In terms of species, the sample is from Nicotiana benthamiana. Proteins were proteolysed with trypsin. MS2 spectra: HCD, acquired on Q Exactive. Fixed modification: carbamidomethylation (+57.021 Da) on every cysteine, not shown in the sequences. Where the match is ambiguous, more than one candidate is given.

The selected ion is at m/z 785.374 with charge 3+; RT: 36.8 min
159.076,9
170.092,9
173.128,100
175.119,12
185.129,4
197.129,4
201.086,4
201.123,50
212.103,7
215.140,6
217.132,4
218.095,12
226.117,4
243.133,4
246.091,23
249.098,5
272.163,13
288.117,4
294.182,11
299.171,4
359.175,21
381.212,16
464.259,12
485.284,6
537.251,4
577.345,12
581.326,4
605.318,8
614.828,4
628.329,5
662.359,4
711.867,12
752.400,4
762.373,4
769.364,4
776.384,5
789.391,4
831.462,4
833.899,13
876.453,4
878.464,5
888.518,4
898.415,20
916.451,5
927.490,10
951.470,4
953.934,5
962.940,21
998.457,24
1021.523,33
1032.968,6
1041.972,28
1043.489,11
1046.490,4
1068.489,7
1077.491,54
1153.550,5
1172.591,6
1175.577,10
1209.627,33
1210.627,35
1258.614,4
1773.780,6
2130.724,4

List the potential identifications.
{"SIASAEEEDFNYRFNSISFK": 0.90}

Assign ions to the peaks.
{"159.076": "int. AS", "173.128": "a2", "185.129": "int. IA", "201.086": "int. AE", "201.123": "b2", "272.163": "b3", "288.117": "int. SAE", "294.182": "y2", "381.212": "y3", "581.326": "y5", "711.867": "y11++", "769.364": "y12++", "833.899": "y13++", "898.415": "y14++", "953.934": "y15-H2O++", "962.940": "y15++", "998.457": "y16++", "1032.968": "y17-H2O++", "1041.972": "y17++", "1068.489": "y18-H2O++", "1077.491": "y18++", "1258.614": "y10-NH3", "1773.780": "b15"}